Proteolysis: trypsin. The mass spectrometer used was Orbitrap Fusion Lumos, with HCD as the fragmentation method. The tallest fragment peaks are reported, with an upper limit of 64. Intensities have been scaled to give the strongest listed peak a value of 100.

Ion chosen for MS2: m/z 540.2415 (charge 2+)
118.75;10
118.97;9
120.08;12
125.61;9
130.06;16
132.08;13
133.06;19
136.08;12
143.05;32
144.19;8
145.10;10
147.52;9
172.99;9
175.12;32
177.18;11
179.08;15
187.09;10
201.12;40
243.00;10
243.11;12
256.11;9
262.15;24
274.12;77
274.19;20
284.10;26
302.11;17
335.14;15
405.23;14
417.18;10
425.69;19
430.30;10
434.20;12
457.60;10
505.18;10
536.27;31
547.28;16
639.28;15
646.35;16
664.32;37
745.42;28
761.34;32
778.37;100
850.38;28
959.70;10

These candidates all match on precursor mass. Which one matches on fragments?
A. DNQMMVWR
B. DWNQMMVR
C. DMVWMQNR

Answer B: DWNQMMVR. Matched b and y ions stand at 1 for A, 7 for B and 1 for C.

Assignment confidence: confident
Fragment assignments: y1 175.12, y2 274.19, y3 405.23, y4 536.27, y5 664.32, y6 778.37, b2 302.11, y6-NH3 761.34, b2-H2O 284.10, a2 274.12, int. NQ 243.11